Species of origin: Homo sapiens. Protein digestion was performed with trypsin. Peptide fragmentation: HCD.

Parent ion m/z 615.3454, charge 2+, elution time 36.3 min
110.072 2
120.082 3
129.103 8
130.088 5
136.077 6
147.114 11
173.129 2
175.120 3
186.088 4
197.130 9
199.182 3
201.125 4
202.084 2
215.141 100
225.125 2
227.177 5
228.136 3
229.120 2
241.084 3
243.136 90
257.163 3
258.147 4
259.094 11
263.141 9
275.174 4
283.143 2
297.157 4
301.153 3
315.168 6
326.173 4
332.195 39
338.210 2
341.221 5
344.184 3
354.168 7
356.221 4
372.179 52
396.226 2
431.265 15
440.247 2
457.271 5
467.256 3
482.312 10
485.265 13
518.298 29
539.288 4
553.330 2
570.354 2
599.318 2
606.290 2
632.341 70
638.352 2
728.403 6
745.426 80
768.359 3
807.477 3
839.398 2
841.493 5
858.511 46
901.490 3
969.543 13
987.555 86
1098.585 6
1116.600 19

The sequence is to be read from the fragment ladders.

For precursor m/z 615.3454 and charge 2+: neutral mass 1228.676 Da.

From the C-terminus, the y series, with water plus one proton (19.018) as its origin:
y1 147.114: +128.096 = K
y2 275.174: +128.060 = Q
y3 332.195: +57.021 = G
y4 431.265: +99.070 = V
y5 518.298: +87.033 = S
y6 632.341: +114.043 = N
y7 745.426: +113.085 = L/I
y8 858.511: +113.085 = L/I
y9 987.555: +129.044 = E
y10 1116.600: +129.045 = E
Intact peptide (MH+) less the final y ion: 113.08 = L/I

From a start of one proton (1.007), the b ions read from the N-terminal end:
b2 243.136: +242.129 = a gap that fits E + L/I, or K + N (order open)
b3 372.179: +129.043 = E
b4 485.265: +113.086 = L/I

LEELLNSVGQK matches; calculated mass 1228.666 Da. Caveat: nothing in these steps tells L from I.

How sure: 99%
Interpreted peaks: y1 at 147.114 | y2 at 275.174 | y3 at 332.195 | y4 at 431.265 | y5 at 518.298 | y6 at 632.341 | y7 at 745.426 | y8 at 858.511 | y9 at 987.555 | y10 at 1116.600 | b2 at 243.136 | b3 at 372.179 | b4 at 485.265 | y1-H2O at 129.103 | y1-NH3 at 130.088 | y2-H2O at 257.163 | y2-NH3 at 258.147 | y3-NH3 at 315.168 | y7-NH3 at 728.403 | y8-NH3 at 841.493 | y9-H2O at 969.543 | y10-H2O at 1098.585 | b2-H2O at 225.125 | b3-H2O at 354.168 | b4-H2O at 467.256 | a2 at 215.141 | a3 at 344.184 | a4 at 457.271 | int(GQ) at 186.088 | int(LL-CO) at 199.182 | int(NS) at 202.084 | int(LL) at 227.177 | int(LN) at 228.136 | int(EE-H2O) at 241.084 | int(EE) at 259.094 | int(NSV-H2O) at 283.143 | int(NSV) at 301.153 | int(ELL-H2O) at 338.210 | int(LLN) at 341.221 | int(ELL) at 356.221